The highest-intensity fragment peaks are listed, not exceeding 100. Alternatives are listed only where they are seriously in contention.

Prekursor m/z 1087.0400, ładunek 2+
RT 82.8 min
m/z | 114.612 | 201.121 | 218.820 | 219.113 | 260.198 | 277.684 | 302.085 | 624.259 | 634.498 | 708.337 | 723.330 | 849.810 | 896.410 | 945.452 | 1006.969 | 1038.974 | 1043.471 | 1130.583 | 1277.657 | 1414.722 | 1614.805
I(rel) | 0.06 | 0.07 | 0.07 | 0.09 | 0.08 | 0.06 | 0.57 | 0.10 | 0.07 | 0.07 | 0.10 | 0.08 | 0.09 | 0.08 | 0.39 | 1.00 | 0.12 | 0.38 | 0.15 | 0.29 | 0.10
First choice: DENTVTVHFPAEEETLTIK
Certainty: 60%
Other contenders: something else 40%
Fragment assignments:
  260.20 y2
  896.41 b8
  1043.47 b9
  1130.58 y10
  1277.66 y11
  1414.72 y12

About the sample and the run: The analysed material came from Arabidopsis thaliana. Conditions of this sample: strain: Columbia-0; genotype: wild type. Protein cleavage by trypsin. Setup: Q Exactive HF, HCD.